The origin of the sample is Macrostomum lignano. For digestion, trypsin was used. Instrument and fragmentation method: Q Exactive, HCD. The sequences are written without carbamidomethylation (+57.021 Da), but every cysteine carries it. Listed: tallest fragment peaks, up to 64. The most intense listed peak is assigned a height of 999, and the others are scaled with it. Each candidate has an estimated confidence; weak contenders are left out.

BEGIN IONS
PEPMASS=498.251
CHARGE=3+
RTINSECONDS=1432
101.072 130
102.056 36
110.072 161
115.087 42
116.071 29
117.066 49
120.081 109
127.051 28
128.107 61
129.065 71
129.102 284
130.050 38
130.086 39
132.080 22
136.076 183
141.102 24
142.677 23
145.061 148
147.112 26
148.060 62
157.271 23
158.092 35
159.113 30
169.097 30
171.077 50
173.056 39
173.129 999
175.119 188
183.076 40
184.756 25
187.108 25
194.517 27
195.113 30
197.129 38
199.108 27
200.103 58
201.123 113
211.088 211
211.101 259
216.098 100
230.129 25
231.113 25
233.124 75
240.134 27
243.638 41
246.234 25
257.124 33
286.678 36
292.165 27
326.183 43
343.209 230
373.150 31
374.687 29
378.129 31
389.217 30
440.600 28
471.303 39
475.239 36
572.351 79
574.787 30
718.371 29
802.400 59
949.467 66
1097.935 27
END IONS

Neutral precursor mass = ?
That works out to 1491.731 Da: (m/z − 1.00728) × 3.

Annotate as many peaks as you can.
173.129,a2
343.209,y3
175.119,y1
145.061,internal SG
101.072,imm Q
201.123,b2
120.081,imm F
216.098,internal SGA
572.351,y5
129.065,internal GA
949.467,y8
802.400,y7
200.103,internal AQ
117.066,internal SG-CO
326.183,y3-NH3
471.303,y4
286.678,y5++
475.239,y8++
158.092,y1-NH3
257.124,internal GAQ
378.129,internal FDD
574.787,y10++
169.097,internal PA
127.051,internal SG-H2O
141.102,internal PA-CO

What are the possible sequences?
{"SLSGAQFDDTKPAR": "99%"}

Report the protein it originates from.
dihydropyrimidinase (BOX15_Mlig032114g5, A0A267DVC6), residues 564 to 577; the same sequence is also encoded elsewhere (other genes: 4).

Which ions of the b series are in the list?
b2.